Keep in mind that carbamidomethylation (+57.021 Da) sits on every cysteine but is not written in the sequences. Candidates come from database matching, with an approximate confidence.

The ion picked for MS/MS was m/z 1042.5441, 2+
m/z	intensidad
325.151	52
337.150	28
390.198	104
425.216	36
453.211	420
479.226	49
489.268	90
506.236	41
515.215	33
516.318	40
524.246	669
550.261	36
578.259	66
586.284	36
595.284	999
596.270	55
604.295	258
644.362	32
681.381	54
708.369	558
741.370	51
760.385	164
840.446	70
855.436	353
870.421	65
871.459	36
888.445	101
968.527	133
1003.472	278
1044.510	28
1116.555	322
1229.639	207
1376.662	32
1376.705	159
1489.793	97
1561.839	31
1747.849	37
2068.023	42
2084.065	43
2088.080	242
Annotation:
m/z 325.151: b3
m/z 390.198: y3
m/z 425.216: a4
m/z 453.211: b4
m/z 489.268: y4
m/z 506.236: b5-H2O
m/z 524.246: b5
m/z 578.259: b6-NH3
m/z 586.284: y5-H2O
m/z 595.284: b6
m/z 604.295: y5
m/z 708.369: b7
m/z 760.385: y7
m/z 855.436: b8
m/z 871.459: y16-H2O^2+
m/z 888.445: y8
m/z 968.527: b9
m/z 1003.472: y9
m/z 1116.555: y10
m/z 1229.639: y11
m/z 1376.705: y12
m/z 1489.793: y13
m/z 2084.065: parent
Candidate peptides:
1. (-17.03)-QNVQAALFLLDQGVDVNEK (confidence 99%)
Chemical formula: C92H146N24O31; Calculated monoisotopic mass: 2083.0586 Da; Error: +7.2 ppm; Intensity explained: 85%; Bond coverage: 13 of 18; Precursor neutral mass: 2083.074 Da; Residues the ladder does not order: Q1-V3, G13-V14, N17-K19

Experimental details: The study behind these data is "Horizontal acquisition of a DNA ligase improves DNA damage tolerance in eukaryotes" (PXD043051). Species: Adineta vaga. Proteolysis was carried out with trypsin. The data come from timsTOF Pro.